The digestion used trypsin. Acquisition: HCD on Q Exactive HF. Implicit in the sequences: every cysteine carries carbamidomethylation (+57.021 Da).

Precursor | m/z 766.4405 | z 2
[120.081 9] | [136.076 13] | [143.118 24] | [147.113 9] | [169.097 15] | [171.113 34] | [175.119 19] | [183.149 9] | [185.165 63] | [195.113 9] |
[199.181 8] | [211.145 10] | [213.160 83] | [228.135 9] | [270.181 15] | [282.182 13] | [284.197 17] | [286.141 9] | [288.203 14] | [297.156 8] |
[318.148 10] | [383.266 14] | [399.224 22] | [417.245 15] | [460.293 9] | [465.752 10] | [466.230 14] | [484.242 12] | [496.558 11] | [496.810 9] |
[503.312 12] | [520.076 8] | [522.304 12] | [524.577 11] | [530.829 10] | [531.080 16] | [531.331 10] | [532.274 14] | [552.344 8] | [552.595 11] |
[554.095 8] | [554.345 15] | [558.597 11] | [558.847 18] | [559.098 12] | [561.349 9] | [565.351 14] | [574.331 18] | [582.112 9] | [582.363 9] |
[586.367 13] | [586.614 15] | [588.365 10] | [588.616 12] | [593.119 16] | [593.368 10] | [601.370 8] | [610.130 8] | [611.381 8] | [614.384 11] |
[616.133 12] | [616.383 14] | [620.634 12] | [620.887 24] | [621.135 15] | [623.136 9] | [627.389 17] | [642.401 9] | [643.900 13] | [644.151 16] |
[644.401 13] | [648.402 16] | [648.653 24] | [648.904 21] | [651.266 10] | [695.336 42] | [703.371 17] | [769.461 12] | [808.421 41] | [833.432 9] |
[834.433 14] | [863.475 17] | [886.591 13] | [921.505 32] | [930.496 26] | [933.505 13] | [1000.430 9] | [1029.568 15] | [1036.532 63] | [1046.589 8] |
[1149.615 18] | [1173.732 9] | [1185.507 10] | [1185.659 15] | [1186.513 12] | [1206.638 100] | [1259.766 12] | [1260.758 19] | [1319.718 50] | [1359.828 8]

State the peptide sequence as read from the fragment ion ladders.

In neutral form, the 2+ precursor at m/z 766.4405 has a mass of 1530.866 Da.

y ions read from the C-terminal end; the starting point is water plus a proton (19.018):
y1 175.119: +156.101 = R
y2 288.203: +113.084 = L/I
y3 417.245: +129.042 = E
y4 532.274: +115.029 = D
y5 695.336: +163.062 = Y
y6 808.421: +113.085 = L/I
y7 921.505: +113.084 = L/I
y8 1036.532: +115.027 = D
y9 1149.615: +113.083 = L/I
y10 1206.638: +57.023 = G
y11 1319.718: +113.080 = L/I
What remains between the final y ion and the whole peptide (MH+)? 212.16 = a gap that may be L/I + V (this step gives no order)

The b ladder begins at 1.007 (a proton) and is read from the N-terminus:
b2 213.160: +212.153 = a gap that may be L/I + V (this step gives no order)
b4 383.266: +170.106 = a gap that may be A + V, or G + L/I (this step gives no order)
b6 611.381: +228.115 = a gap that may be D + L/I, or E + V (this step gives no order)

From these steps alone: [212.153 Da]LGLDLLYDELR. Leu and Ile weigh the same, so both are written L.

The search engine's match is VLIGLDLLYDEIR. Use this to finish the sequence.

212.153: VL, 212.152 by calculation
Calculated mass 1530.866 Da; observed 1530.866 Da.

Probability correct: 99%
Assignments: {"Imm-Y": 136.076, "y1": 175.119, "a2": 185.165, "b2": 213.160, "LIG internal": 284.197, "GLD internal": 286.141, "y2": 288.203, "b4": 383.266, "IGLD internal": 399.224, "y3": 417.245, "y4": 532.274, "b6-H2O": 593.368, "b6": 611.381, "y5": 695.336, "y6": 808.421, "y7": 921.505, "y8": 1036.532, "y9": 1149.615, "y10": 1206.638, "y11": 1319.718}